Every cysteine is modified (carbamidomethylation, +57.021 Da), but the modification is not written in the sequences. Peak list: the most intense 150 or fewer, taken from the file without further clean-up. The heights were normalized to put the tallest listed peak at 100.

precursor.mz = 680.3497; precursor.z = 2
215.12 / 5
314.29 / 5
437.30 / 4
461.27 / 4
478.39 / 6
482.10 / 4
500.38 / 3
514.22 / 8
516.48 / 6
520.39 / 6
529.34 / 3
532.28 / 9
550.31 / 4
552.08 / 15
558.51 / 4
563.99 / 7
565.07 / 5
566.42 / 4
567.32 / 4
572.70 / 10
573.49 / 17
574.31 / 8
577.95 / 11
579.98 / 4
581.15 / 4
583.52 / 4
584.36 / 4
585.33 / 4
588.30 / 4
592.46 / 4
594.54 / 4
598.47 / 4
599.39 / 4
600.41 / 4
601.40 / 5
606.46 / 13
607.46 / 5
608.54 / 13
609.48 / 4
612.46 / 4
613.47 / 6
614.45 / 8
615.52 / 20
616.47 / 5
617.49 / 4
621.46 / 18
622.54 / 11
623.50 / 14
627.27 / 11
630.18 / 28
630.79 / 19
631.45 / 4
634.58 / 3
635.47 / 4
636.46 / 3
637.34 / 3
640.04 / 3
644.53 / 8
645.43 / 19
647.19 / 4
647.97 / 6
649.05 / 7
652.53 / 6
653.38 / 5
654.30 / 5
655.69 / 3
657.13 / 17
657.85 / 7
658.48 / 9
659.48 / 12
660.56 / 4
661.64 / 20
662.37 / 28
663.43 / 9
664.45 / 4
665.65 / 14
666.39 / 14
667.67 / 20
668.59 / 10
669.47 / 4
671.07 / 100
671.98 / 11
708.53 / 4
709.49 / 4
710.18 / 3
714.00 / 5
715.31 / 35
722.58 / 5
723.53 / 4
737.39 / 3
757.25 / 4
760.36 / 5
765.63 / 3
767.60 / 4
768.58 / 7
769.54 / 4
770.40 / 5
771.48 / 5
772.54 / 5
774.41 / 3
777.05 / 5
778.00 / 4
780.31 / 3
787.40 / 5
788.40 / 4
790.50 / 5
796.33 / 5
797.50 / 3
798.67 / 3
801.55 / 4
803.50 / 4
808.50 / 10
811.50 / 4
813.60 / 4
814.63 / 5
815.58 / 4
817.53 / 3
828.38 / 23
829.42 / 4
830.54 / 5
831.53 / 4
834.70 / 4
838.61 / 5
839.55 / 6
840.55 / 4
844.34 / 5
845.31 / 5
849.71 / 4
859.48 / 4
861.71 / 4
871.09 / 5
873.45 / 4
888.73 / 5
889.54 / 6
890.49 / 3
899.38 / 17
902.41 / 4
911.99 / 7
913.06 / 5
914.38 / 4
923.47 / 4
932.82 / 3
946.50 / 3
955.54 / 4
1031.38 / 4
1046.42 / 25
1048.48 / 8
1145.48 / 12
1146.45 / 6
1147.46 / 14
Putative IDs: {"TLVFAIYDFDR": 0.99}
PTMs: none
Molecular formula: C65H94N14O18
Theoretical neutral mass: 1358.6871 Da
Precursor mass error: -1.6 ppm
Explained intensity: 28%
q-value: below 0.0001
Explained peaks: 552.08 is y4, 715.31 is y5, 828.38 is y6, 899.38 is y7, 1046.42 is y8, 1145.48 is y9, 573.49 is y9²⁺, 215.12 is b2, 461.27 is b4, 532.28 is b5, 645.43 is b6, 808.50 is b7, 923.47 is b8, 514.22 is b5-H2O, 627.27 is b6-H2O, 671.07 is precursor-H2O²⁺, 829.42 is y6 M+1, 1146.45 is y9 M+1

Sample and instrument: The sample is from Magallana gigas. The sample: material: gill mitochondria; extract: phosphoprotein-enriched mitochondrial proteins. The digestion used trypsin. Fragment tolerance: 0.5 m/z.